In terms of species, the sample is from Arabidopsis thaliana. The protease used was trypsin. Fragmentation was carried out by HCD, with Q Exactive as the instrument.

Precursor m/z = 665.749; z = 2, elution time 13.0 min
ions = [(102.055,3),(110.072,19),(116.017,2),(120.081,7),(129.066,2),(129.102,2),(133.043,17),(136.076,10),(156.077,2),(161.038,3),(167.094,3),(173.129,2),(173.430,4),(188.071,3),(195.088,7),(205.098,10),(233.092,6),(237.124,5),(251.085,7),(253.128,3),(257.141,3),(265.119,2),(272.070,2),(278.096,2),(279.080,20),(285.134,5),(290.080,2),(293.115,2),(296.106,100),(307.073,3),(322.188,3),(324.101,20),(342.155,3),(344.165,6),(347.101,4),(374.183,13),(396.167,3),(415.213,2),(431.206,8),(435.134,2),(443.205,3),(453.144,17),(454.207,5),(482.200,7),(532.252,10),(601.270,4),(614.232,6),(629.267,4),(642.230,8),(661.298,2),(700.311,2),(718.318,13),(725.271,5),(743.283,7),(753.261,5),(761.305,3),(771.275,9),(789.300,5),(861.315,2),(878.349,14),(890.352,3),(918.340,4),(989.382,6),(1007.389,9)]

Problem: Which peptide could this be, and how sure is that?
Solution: C[+57.0215]YEC[+57.0215]GETGHFA
Confidence in the match: 0.99

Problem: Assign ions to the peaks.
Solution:
  296.106 a2
  324.101 b2
  110.072 H immonium
  133.043 a1
  453.144 b3
  878.349 y8
  374.183 y3
  718.318 y7
  532.252 y5
  136.076 Y immonium
  1007.389 y9
  431.206 y4
  120.081 F immonium
  195.088 int(GH)
  989.382 y9-H2O
  285.134 int(HF)
  237.124 y2
  347.101 int(EC[+57.0215]G)
  102.055 E immonium
  443.205 int(TGHF)
  342.155 int(GHF)
  257.141 int(HF-CO)
  167.094 int(GH-CO)
  265.119 int(YE-CO)
  293.115 int(YE)
  700.311 y7-H2O
  290.080 int(EC[+57.0215])
  661.298 y6
  272.070 int(EC[+57.0215]-H2O)
  435.134 b3-H2O